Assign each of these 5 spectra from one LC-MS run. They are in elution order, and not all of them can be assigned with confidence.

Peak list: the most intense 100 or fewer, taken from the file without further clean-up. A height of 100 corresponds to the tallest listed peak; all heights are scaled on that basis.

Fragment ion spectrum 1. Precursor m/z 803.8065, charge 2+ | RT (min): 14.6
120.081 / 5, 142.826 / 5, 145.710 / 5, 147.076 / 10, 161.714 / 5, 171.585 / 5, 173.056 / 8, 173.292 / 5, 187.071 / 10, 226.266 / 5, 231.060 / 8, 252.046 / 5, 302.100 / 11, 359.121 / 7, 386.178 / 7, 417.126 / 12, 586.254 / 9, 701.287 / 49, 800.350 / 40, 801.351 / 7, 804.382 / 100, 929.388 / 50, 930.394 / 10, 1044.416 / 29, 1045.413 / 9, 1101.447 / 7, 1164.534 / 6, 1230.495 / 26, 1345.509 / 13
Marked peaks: no assignments
Best candidate: no confident match

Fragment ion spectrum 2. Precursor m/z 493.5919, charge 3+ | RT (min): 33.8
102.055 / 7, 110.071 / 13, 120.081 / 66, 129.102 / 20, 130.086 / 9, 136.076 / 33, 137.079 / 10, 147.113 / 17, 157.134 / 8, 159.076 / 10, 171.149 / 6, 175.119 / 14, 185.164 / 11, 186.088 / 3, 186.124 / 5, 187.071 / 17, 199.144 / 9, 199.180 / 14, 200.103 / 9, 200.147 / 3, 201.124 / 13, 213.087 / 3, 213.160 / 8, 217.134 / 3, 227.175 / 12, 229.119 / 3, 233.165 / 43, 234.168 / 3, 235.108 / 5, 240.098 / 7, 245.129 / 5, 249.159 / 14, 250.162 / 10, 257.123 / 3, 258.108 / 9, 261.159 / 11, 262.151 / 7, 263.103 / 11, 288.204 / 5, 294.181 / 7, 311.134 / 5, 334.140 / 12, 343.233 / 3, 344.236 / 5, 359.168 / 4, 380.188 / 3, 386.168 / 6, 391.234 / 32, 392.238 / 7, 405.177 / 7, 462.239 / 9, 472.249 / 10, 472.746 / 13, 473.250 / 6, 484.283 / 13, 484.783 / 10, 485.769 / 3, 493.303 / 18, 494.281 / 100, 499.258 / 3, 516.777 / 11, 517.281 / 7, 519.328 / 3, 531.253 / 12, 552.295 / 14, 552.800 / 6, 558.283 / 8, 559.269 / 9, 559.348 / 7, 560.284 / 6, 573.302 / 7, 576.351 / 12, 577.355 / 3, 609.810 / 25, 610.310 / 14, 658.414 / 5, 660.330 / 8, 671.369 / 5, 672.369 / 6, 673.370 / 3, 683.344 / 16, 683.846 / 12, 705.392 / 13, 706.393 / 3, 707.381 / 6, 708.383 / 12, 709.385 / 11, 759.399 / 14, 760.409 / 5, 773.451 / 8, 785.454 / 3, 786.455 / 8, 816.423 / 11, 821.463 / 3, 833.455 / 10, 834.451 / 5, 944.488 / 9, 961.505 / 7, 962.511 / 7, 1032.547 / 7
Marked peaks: no assignments
Best candidate: no confident match

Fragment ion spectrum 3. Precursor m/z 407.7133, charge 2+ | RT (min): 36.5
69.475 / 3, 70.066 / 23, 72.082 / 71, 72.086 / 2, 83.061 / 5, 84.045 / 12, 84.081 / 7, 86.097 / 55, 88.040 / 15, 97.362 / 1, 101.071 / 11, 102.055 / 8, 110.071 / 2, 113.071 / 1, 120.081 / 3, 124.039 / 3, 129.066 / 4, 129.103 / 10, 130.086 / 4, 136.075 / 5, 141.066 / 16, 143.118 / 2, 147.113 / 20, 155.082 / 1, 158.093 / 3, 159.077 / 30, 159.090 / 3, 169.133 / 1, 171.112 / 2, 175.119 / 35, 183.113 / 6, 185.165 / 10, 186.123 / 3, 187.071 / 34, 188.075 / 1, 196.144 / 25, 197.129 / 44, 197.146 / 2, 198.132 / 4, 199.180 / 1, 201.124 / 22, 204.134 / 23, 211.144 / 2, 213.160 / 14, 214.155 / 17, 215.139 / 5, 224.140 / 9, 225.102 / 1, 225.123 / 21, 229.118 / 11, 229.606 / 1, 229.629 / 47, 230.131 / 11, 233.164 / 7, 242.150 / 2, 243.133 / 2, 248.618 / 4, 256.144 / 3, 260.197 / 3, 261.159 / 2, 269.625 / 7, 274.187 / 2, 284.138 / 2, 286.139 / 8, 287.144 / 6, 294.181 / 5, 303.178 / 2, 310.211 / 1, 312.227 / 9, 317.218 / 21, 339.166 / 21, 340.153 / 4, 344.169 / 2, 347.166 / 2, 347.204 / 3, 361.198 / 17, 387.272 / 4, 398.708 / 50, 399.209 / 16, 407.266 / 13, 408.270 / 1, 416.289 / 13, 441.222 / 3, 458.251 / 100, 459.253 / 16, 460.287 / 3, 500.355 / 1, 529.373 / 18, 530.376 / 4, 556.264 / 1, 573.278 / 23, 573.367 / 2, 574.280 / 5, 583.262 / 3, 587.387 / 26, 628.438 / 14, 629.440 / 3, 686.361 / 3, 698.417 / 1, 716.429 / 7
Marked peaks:
70.066 → P immonium
86.097 → L/I immonium
88.040 → D immonium
143.118 → a2
158.093 → y1-NH3
159.090 → W immonium
171.112 → b2
175.119 → y1
286.139 → b3
339.166 → b4-H2O
344.169 → y2-NH3
361.198 → y2
398.708 → parent-H2O^2
399.209 → parent-H2O^2 M+1
441.222 → y3-NH3
458.251 → y3
459.253 → y3 M+1
Best candidate: GLDAPWR
Probability: 0.40
Competing matches: none found

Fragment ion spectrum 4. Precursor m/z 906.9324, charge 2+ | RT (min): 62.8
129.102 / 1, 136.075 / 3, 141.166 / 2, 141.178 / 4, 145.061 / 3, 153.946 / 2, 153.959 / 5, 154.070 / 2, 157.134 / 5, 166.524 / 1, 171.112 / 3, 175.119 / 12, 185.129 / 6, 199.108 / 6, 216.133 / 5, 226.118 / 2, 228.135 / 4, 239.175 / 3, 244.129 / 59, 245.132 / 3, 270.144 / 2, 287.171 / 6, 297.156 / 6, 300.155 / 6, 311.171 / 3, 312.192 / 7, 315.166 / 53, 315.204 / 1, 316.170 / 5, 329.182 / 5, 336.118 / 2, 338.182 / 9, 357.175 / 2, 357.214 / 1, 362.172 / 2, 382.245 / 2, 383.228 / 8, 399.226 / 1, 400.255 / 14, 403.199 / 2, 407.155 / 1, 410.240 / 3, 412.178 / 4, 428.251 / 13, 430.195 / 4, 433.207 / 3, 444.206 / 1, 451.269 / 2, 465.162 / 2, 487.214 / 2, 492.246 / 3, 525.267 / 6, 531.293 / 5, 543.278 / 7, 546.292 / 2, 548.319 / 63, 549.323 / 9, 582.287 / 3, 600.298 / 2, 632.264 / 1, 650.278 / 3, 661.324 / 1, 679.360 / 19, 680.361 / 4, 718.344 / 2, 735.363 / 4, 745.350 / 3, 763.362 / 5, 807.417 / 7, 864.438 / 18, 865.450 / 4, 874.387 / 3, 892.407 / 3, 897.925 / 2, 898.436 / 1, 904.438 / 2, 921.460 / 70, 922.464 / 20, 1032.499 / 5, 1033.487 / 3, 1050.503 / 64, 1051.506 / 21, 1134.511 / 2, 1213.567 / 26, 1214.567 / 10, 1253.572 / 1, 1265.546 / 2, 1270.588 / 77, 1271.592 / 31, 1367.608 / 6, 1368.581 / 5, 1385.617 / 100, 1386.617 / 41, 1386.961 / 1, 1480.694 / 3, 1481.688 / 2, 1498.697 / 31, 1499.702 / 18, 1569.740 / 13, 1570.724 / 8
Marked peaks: no assignments
Best candidate: unidentified

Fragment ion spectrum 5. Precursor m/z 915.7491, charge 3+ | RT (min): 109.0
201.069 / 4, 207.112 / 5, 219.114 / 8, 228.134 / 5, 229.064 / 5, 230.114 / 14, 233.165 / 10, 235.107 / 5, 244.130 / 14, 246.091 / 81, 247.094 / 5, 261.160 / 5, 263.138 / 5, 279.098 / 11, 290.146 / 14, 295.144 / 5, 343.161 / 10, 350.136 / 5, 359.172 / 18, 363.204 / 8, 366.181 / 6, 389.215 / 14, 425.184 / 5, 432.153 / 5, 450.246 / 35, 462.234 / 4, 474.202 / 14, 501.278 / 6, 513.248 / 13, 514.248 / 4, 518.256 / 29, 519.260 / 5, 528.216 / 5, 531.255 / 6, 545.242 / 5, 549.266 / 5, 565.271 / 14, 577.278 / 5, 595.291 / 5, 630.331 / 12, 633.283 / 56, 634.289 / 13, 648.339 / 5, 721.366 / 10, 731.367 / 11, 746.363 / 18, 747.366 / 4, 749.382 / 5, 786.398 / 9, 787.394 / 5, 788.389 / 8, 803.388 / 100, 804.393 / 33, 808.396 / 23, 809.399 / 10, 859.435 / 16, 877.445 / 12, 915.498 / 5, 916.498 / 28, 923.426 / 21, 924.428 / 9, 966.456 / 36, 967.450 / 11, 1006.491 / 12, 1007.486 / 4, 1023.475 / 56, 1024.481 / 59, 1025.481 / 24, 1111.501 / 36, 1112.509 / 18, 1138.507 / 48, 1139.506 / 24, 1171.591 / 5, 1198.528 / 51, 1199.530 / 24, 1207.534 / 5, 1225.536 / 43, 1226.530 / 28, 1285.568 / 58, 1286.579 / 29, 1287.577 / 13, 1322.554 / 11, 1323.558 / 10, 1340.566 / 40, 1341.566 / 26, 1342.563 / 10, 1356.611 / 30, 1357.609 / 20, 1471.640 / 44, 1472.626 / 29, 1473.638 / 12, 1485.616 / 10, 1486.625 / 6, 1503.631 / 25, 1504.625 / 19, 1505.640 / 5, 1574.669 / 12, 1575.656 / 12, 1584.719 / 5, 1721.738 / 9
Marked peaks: no assignments
Best candidate: no reliable match

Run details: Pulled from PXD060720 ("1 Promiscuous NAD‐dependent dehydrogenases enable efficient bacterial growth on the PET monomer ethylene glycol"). Taxon: Paracoccus denitrificans SD1. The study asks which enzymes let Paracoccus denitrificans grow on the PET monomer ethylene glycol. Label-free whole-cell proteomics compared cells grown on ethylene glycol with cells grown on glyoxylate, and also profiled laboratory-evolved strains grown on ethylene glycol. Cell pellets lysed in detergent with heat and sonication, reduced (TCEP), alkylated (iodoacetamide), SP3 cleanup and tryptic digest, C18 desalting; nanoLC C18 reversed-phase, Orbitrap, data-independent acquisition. Recorded for this sample: material: cells. Proteins were cut into peptides with trypsin. Instrument: Orbitrap Exploris 480 (fragmentation by HCD).